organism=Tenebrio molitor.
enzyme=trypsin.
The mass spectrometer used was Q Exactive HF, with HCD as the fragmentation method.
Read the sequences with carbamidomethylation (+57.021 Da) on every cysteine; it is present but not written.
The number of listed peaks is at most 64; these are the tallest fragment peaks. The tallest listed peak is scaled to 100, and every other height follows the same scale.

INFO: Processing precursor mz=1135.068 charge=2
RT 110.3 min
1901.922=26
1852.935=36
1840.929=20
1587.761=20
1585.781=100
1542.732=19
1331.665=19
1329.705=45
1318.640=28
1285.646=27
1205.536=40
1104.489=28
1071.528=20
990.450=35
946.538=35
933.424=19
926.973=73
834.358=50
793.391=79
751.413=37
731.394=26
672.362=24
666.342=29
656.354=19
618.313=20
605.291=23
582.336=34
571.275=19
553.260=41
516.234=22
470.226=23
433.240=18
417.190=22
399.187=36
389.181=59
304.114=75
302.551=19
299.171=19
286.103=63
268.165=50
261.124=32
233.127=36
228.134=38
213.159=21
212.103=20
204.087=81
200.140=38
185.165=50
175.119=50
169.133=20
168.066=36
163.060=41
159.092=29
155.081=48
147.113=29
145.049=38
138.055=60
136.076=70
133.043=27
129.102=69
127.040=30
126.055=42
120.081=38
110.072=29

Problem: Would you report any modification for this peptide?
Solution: None to report.

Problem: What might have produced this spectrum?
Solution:
  SDTIPGLPGLLTNGVGGDGDTNAK | 0.99

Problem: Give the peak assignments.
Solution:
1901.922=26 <?>
1852.935=36 <y20>
1840.929=20 <?>
1587.761=20 <?>
1585.781=100 <y17>
1542.732=19 <?>
1331.665=19 <?>
1329.705=45 <?>
1318.640=28 <?>
1285.646=27 <?>
1205.536=40 <y13>
1104.489=28 <y12>
1071.528=20 <?>
990.450=35 <y11>
946.538=35 <?>
933.424=19 <y10>
926.973=73 <y20++>
834.358=50 <y9>
793.391=79 <y17++>
751.413=37 <?>
731.394=26 <?>
672.362=24 <?>
666.342=29 <b7-H2O>
656.354=19 <?>
618.313=20 <?>
605.291=23 <y6>
582.336=34 <?>
571.275=19 <b6>
553.260=41 <b6-H2O>
516.234=22 <?>
470.226=23 <?>
433.240=18 <y4>
417.190=22 <?>
399.187=36 <b4-H2O>
389.181=59 <?>
304.114=75 <b3>
302.551=19 <?>
299.171=19 <?>
286.103=63 <b3-H2O>
268.165=50 <internal IPG>
261.124=32 <?>
233.127=36 <?>
228.134=38 <?>
213.159=21 <?>
212.103=20 <?>
204.087=81 <?>
200.140=38 <y2-H2O>
185.165=50 <?>
175.119=50 <?>
169.133=20 <?>
168.066=36 <?>
163.060=41 <?>
159.092=29 <?>
155.081=48 <?>
147.113=29 <y1>
145.049=38 <?>
138.055=60 <?>
136.076=70 <?>
133.043=27 <?>
129.102=69 <y1-H2O>
127.040=30 <?>
126.055=42 <?>
120.081=38 <?>
110.072=29 <?>